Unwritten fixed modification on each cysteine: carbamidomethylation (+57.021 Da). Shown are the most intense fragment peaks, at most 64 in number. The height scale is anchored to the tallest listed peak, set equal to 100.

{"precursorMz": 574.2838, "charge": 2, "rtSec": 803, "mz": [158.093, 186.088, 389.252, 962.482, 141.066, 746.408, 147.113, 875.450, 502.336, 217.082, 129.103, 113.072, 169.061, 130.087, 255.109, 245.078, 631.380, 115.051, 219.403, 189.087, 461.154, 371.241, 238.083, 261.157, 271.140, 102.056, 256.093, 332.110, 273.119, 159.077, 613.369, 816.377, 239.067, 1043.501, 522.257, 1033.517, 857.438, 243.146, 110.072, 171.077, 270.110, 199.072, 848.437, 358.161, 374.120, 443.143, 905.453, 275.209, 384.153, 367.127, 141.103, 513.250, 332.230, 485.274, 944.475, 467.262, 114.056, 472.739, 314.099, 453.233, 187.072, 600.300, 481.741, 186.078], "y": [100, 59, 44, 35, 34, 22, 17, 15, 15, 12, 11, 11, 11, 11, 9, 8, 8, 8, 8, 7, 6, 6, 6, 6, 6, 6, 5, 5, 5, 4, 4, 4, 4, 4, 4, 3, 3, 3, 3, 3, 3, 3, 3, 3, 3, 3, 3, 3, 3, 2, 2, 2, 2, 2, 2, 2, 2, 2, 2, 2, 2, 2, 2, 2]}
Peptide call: NASEDEIK(+114.04)K
Match probability: 99%
Mods: a diglycine remnant of ubiquitin on K8 | Molecular formula: C46H78N14O20 | Monoisotopic mass: 1146.5517 Da | Intensity explained: 83% | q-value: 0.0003 | Protein: DnaJ homolog subfamily C member 7 (DNAJC7, Q99615) | Location: 391-399 | Species: Homo sapiens | Residues whose order the peaks leave open: none
Marked peaks: 147.113 -> y1 | 389.252 -> y2 | 502.336 -> y3 | 631.380 -> y4 | 746.408 -> y5 | 875.450 -> y6 | 962.482 -> y7 | 481.741 -> y7++ | 1033.517 -> y8 | 186.088 -> b2 | 273.119 -> b3 | 129.103 -> y1-H2O | 130.087 -> y1-NH3 | 371.241 -> y2-H2O | 613.369 -> y4-H2O | 857.438 -> y6-H2O | 944.475 -> y7-H2O | 472.739 -> y7-H2O++ | 169.061 -> b2-NH3 | 255.109 -> b3-H2O | 256.093 -> b3-NH3 | 384.153 -> b4-H2O | 158.093 -> a2 | 141.066 -> int(AS-H2O) | 159.077 -> int(AS) | 189.087 -> int(SE-CO) | 199.072 -> int(SE-H2O) | 217.082 -> int(SE) | 245.078 -> int(ED) | 314.099 -> int(SED-H2O) | 332.110 -> int(SED) | 358.161 -> int(DEI) | 374.120 -> int(EDE) | 461.154 -> int(SEDE) | 467.262 -> int(EIK(+114.04)-H2O) | 485.274 -> int(EIK(+114.04)) | 600.300 -> int(DEIK(+114.04)) | 102.056 -> immonium E

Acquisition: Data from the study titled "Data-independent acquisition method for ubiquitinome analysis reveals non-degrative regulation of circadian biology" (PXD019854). Sample: Homo sapiens. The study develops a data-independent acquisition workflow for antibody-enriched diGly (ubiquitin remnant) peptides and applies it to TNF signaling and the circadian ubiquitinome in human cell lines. Recorded for this sample: strain: U2OS; material: cells; treatment: MG132 (proteasome inhibitor); dose: 10 µM; time: 4 h; medium: DMEM with 10% fetal bovine serum; extract: diGly (K-ε-GG) antibody enrichment; fraction: pool P2. Peptides were generated by digestion with trypsin. Acquisition: HCD on Q Exactive.